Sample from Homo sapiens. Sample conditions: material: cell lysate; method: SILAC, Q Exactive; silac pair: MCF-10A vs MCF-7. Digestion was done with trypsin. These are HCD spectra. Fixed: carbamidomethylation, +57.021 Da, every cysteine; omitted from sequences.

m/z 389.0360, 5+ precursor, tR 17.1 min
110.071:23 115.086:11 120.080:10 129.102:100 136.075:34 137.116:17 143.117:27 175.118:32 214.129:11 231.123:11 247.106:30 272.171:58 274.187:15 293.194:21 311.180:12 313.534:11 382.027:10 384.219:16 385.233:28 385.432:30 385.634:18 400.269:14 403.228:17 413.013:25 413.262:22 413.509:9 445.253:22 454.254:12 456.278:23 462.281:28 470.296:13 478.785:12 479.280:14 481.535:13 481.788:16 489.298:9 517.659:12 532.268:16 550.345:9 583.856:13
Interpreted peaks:
175.12  y1
272.17  y2
400.27  y3
293.19  y5(2+)
478.79  y8(2+)
583.86  y10(2+)
550.35  y14(3+)
385.23  p-H2O(5+)
385.43  p-NH3(5+)
136.08  Y immonium
385.63  p-NH3(5+) isotope
Proposed peptide: QYVVRKPLNKEGKKPR isolated at M+1 (0.90)
Explained intensity: 33% | Protein match: Small ribosomal subunit protein eS6 (RPS6, P62753) | Neutral mass: 1940.144 Da (M+1 peak) | Order taken from the database: Q1-Y2, V3-K6, P7-L8, N9-E11, G12-K13